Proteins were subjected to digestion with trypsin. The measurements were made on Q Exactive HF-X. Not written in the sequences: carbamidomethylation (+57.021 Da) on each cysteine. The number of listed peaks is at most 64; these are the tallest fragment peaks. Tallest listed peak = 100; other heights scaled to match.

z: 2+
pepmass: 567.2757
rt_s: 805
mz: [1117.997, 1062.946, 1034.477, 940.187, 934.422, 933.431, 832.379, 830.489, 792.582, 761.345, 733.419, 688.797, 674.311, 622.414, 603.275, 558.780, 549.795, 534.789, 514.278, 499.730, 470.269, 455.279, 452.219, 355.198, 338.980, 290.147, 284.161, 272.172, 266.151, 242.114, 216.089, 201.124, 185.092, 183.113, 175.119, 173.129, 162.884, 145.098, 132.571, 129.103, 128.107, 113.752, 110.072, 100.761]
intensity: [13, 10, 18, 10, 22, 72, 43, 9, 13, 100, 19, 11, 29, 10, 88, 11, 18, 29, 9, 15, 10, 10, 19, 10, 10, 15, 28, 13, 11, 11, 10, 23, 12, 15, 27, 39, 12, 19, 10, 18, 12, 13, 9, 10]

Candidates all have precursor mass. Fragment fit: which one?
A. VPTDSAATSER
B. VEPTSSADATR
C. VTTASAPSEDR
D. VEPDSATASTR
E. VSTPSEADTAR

C, peptide VTTASAPSEDR. b and y ions matched in the spectrum: 2 for A, 2 for B, 9 for C, 2 for D and 2 for E.

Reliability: 0.99
Identified fragments:
ion	m/z
y1	175.119
y2	290.147
y5	603.275
y6	674.311
y7	761.345
y8	832.379
y9	933.431
y10	1034.477
b2	201.124
b2-H2O	183.113
b3-H2O	284.161
b4-H2O	355.198
a2	173.129
int. PS	185.092